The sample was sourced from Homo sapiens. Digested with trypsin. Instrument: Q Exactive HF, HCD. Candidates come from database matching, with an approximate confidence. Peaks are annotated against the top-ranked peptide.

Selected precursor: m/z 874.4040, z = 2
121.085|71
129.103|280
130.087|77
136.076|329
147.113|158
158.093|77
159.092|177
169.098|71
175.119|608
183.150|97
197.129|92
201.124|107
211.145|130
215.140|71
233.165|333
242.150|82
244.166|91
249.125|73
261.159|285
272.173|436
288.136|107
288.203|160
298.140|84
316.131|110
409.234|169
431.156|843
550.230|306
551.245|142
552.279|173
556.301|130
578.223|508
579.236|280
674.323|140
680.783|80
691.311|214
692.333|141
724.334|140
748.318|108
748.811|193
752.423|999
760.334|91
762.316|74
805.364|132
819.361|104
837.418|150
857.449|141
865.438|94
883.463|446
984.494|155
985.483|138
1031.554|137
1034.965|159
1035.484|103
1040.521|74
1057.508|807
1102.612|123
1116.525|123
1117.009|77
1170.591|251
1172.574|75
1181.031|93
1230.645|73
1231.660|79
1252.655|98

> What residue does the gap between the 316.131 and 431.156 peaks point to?
The peaks are 115.025 apart, matching aspartate (D) with residue mass 115.027.

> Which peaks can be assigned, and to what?
y1 = 175.119 | y2 = 272.173 | y3 = 409.234 | y4 = 556.301 | y6 = 752.423 | y7 = 883.463 | y8 = 1057.508 | y9 = 1170.591 | b3 = 316.131 | b4 = 431.156 | b5 = 578.223 | b6 = 691.311 | y1-NH3 = 158.093 | a3 = 288.136 | a5 = 550.230 | internal-PV = 197.129 | internal-FL-CO = 233.165 | internal-FL = 261.159

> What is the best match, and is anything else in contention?
[Gln->pyro-Glu]-QGFDFLC[Propionamide]MPVFHPR
Estimated confidence: 0.99

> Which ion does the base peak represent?
m/z 752.423 is identified as y6, representing the last 6 residues (PVFHPR), charge 1+.

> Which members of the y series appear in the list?
y1, y2, y3, y4, y6, y7, y8 and y9.